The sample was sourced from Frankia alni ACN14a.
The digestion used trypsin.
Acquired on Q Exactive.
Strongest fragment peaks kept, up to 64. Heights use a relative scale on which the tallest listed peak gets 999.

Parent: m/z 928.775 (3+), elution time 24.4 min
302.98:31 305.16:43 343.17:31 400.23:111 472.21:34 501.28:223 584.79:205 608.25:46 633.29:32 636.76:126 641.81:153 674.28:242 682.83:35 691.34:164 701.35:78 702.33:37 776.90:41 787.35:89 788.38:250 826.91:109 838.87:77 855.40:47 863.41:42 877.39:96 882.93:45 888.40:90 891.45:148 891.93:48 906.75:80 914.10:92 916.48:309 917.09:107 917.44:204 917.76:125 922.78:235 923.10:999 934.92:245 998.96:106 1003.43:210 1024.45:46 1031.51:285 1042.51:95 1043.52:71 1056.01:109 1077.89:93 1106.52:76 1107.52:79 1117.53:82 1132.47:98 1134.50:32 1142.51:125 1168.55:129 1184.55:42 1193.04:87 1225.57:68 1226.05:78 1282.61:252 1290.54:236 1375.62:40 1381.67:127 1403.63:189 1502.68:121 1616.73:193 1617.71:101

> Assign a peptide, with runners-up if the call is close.
RGEESDITDETGIVNHDKSAETPQR (0.99)

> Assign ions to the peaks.
343.17: b3, 400.23: y3, 472.21: b4, 501.28: y4, 584.79: y10++, 608.25: b11-H2O++, 633.29: y11-NH3++, 636.76: b12-H2O++, 641.81: y11++, 674.28: b6, 682.83: y12-NH3++, 691.34: y12++, 701.35: y6, 702.33: b13++, 787.35: b7, 788.38: y7, 826.91: y15++, 877.39: b16++, 882.93: y16-NH3++, 888.40: b8, 891.45: y16++, 916.48: y8, 922.78: precursor-H2O+++, 923.10: precursor-NH3+++, 934.92: b17++, 998.96: b18++, 1003.43: b9, 1031.51: y9, 1056.01: y19++, 1132.47: b10, 1142.51: b21++, 1168.55: y10, 1184.55: b22-NH3++, 1193.04: b22++, 1282.61: y11, 1290.54: b12, 1375.62: a13, 1381.67: y12, 1403.63: b13, 1502.68: b14, 1616.73: b15